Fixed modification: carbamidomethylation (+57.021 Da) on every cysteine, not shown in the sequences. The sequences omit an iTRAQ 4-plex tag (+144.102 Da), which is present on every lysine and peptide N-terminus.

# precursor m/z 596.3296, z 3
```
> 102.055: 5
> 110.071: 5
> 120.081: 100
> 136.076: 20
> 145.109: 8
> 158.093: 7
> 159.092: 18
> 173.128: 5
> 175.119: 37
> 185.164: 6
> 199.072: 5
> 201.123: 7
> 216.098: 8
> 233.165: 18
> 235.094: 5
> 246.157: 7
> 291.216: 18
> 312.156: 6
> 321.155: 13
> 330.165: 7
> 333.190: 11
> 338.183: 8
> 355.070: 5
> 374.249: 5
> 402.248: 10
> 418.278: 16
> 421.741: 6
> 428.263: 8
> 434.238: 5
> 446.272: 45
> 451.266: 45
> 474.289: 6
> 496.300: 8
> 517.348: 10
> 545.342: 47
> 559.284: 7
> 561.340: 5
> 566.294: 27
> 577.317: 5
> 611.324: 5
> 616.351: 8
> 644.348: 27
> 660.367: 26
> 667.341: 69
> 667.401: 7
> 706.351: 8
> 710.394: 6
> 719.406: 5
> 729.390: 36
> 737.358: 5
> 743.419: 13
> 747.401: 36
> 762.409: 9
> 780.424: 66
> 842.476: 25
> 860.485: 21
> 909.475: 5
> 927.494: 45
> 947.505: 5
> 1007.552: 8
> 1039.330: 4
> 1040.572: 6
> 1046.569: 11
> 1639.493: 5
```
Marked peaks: 175.119 is y1 | 338.183 is y2 | 451.266 is y3 | 566.294 is y4 | 667.341 is y5 | 780.424 is y6 | 927.494 is y7 | 1040.572 is y8 | 333.190 is b2 | 446.272 is b3 | 545.342 is b4 | 660.367 is b5 | 747.401 is b6 | 860.485 is b7 | 1007.552 is b8 | 158.093 is y1-NH3 | 321.155 is y2-NH3 | 434.238 is y3-NH3 | 762.409 is y6-H2O | 909.475 is y7-H2O | 428.263 is b3-H2O | 729.390 is b6-H2O | 842.476 is b7-H2O | 418.278 is a3 | 517.348 is a4 | 719.406 is a6 | 173.128 is int. SL-CO | 201.123 is int. SL | 312.156 is int. LTD-H2O | 330.165 is int. LTD | 120.081 is immonium F | 136.076 is immonium Y | 145.109 is intact tag
Possible sequences:
#1 STLVN[+0.9840]SLFLTDLYR (confidence 99%)
Modifications: deamidation on N5
Molecular formula: C79[13C]3H131N18[15N]O25
Calculated mass: 1785.9635 Da
Bonds covered: 12 of 13
Protein: Septin-4 (Septin4, P28661)
Position in protein: 158-171
Organism: Mus musculus

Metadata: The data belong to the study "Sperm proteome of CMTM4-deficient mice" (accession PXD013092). The sample originates from Mus musculus. Sample conditions: material: sperm; itraq mix: Cmtm4 knockout and wild type. Digestion was done with trypsin. Acquisition instrument: Q Exactive.